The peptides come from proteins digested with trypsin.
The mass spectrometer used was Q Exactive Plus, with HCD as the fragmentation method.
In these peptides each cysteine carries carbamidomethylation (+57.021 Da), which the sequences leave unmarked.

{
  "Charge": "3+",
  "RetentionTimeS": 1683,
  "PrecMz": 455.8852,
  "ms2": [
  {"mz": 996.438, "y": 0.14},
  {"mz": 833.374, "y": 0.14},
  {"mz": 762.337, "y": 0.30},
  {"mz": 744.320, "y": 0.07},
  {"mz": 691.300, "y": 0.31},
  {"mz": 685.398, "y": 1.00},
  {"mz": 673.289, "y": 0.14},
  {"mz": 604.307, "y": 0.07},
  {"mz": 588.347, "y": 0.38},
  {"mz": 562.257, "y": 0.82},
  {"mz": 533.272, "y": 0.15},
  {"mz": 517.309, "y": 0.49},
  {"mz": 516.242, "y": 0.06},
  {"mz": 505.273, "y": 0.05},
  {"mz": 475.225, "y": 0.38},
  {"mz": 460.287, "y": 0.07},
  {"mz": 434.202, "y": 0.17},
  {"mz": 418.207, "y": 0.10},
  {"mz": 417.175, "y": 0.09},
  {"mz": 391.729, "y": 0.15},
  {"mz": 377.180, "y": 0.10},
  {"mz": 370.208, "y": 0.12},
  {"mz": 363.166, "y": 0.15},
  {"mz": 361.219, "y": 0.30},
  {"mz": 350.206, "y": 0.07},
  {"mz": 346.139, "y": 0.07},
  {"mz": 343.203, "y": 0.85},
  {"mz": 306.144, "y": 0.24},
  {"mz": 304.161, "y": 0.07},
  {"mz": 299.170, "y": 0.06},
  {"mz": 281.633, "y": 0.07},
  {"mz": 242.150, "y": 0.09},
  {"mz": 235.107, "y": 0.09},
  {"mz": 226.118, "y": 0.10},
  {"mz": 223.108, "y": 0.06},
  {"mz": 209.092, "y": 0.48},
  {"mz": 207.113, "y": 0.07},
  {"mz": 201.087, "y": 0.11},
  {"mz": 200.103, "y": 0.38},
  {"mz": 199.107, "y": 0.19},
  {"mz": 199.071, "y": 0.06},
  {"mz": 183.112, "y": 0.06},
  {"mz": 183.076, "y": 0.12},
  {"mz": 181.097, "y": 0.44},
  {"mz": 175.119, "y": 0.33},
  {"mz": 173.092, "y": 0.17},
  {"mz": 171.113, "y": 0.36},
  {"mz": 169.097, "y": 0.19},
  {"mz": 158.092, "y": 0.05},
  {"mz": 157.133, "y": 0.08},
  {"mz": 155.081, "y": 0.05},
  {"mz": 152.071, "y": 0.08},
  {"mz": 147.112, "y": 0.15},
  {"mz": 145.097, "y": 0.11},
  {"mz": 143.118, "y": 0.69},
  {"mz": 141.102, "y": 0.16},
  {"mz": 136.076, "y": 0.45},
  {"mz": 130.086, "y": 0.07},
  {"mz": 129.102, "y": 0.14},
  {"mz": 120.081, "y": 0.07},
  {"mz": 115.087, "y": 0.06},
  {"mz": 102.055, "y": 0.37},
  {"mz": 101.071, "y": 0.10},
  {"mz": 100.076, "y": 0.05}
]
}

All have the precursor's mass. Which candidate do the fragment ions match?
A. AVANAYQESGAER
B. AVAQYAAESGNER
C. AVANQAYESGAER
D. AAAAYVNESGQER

B fits best. b and y ions matched: 4 for A, 15 for B, 4 for C and 2 for D.

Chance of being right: 99%
What each peak is: 175.119: y1, 304.161: y2, 418.207: y3, 475.225: y4, 562.257: y5, 281.633: y5 2+, 691.300: y6, 762.337: y7, 833.374: y8, 996.438: y9, 171.113: b2, 242.150: b3, 370.208: b4, 533.272: b5, 604.307: b6, 158.092: y1-NH3, 673.289: y6-H2O, 744.320: y7-H2O, 516.242: b5-NH3, 143.118: a2, 505.273: a5, 299.170: internal-VAQ, 306.144: internal-YAA, 363.166: internal-AQY, 434.202: internal-AQYA, 101.071: imm Q, 102.055: imm E, 136.076: imm Y